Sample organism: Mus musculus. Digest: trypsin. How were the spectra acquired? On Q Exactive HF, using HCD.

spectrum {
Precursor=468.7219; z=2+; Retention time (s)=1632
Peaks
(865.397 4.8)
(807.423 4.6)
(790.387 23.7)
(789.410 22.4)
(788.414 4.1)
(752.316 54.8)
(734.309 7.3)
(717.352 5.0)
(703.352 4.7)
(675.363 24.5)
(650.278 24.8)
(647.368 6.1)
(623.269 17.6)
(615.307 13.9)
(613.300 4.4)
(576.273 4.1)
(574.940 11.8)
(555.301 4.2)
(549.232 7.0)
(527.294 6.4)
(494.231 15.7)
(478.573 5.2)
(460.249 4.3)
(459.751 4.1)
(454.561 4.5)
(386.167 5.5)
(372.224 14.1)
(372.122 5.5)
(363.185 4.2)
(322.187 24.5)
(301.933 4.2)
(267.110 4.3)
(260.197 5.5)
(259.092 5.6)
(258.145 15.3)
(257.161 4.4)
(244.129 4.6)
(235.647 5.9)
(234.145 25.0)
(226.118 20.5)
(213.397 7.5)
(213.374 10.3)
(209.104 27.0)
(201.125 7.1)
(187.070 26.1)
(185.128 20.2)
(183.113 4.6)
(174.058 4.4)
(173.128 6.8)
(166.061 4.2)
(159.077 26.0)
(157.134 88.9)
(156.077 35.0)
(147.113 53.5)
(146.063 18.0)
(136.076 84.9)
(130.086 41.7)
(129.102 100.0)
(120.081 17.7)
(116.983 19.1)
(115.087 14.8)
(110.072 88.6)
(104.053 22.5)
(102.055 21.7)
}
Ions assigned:
y1	147.113
y2	234.145
y3	363.185
y4	494.231
y5	623.269
y6	752.316
y7	865.397
b2	185.128
y1-H2O	129.102
y1-NH3	130.086
y6-H2O	734.309
a2	157.134
imm. E	102.055
imm. M	104.053
Hits:
1) ALEEMESK (0.99)
Formula: C38H65N9O16S | Calculated monoisotopic mass: 935.4270 Da | Error: +2.4 ppm | Explained intensity: 40% | Bonds covered: 7 of 7 | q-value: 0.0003 | From protein: E3 ubiquitin-protein ligase RNF14 (Rnf14, Q9JI90) | Neutral mass: 935.429 Da